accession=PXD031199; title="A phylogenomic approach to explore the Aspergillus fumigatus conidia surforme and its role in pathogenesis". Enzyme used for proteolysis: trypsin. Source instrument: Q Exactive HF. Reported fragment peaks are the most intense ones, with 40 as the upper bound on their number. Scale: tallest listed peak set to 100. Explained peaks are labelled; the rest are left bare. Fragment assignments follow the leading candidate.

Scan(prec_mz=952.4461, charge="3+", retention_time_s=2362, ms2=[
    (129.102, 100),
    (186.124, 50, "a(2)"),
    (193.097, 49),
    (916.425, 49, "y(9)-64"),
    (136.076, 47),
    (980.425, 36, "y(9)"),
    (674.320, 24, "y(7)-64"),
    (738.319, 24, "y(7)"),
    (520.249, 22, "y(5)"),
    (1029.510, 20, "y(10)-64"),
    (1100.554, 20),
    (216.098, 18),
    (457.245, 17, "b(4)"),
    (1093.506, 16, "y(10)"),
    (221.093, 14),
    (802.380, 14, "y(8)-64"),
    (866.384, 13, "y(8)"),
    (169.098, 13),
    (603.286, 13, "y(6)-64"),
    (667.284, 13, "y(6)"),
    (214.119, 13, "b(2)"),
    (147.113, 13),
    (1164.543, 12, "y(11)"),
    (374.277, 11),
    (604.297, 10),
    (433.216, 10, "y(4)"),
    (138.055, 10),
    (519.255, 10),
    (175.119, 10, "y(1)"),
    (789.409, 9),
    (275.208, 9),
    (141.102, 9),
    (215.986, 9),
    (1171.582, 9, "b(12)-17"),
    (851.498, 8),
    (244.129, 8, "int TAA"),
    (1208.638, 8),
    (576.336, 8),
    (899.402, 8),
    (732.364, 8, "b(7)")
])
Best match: NVKDFGAKGDGVTDDTAAINQAM(ox)SSGNR
How sure: probable
PTMs: oxidation on M23; Theoretical neutral mass: 2854.3152 Da; Mass error: +0.5 ppm; Bonds covered: 12 of 27; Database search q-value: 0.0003; Precursor neutral mass: 2854.316 Da